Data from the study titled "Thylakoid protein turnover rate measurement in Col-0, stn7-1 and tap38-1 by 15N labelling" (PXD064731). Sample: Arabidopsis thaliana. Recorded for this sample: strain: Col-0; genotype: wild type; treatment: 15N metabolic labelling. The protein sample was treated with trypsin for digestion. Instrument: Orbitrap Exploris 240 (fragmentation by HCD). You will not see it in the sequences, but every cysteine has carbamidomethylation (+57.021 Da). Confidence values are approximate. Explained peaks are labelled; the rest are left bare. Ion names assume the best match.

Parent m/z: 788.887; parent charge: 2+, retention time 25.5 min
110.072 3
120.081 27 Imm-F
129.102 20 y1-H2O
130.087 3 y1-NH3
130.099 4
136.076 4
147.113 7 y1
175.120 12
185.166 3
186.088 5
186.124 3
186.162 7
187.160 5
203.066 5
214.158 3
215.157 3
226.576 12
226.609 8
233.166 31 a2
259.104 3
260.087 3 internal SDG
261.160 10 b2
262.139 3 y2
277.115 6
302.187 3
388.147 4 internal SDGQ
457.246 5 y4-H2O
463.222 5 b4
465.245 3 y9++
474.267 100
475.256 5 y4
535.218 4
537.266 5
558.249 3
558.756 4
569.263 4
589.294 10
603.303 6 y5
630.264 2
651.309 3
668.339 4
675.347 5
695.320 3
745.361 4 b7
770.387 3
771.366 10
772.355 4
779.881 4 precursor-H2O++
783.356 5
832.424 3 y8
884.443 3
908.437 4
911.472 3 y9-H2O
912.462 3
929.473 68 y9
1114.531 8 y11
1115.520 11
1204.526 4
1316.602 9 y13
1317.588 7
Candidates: {"FLSDGQPGTAQNVDK": 0.99}
PTMs: none | Monoisotopic mass: 1575.7529 Da | Explained intensity: 44% | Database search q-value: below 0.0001 | Source protein: Peroxisomal membrane protein 11C (PEX11C, Q9LQ73) | Residues: 37-51 | Observed mass: 1575.759 Da | Order taken from the database: F1-L2, S3-D4, G5-Q6, G8-A10, N12-V13